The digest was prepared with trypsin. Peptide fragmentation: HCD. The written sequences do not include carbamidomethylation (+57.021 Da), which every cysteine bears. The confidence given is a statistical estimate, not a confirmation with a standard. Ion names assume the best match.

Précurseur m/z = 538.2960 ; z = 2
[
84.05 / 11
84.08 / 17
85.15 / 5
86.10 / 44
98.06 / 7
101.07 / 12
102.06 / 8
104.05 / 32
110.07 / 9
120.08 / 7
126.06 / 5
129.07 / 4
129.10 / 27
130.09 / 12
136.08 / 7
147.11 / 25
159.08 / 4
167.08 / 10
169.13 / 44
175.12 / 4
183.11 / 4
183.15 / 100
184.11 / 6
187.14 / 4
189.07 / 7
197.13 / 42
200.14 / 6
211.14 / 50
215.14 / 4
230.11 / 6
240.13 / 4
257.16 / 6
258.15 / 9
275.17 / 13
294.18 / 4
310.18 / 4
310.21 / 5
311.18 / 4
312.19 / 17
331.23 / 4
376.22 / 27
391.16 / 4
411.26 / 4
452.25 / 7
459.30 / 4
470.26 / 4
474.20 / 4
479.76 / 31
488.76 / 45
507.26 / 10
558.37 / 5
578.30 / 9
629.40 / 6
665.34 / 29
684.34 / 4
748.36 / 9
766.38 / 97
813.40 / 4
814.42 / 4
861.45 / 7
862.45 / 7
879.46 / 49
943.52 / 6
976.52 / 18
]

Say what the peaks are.
147.11 y1+, 275.17 y2+, 376.22 y3+, 507.26 y4+, 578.30 y5+, 665.34 y6+, 766.38 y7+, 879.46 y8+, 976.52 y9+, 488.76 y9++, 197.13 b2+, 310.21 b3+, 411.26 b4+, 129.10 y1-H2O+, 130.09 y1-NH3+, 257.16 y2-H2O+, 258.15 y2-NH3+, 748.36 y7-H2O+, 861.45 y8-H2O+, 479.76 y9-H2O++, 169.13 a2+, 159.08 int SA, 183.15 int PL-CO, 187.14 int LT-CO, 211.14 int PL, 215.14 int LT, 230.11 int TQ, 294.18 int PLT-H2O, 312.19 int PLT, 391.16 int TSAM, 470.26 int PLTSA, 84.05 immonium Q-NH3, 84.08 immonium K-NH3, 86.10 immonium L/I, 101.07 immonium Q, 104.05 immonium M, 862.45 y8-H2O+ M+1

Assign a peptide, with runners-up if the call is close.
1) VPLTSAMTQK (99%)
Probable co-eluting peptide: MGEQAVQLAK (2+, m/z 537.79): 189.07 b2+, 331.23 y3+, 459.30 y4+, 558.37 y5+, 629.40 y6+, 943.52 y9+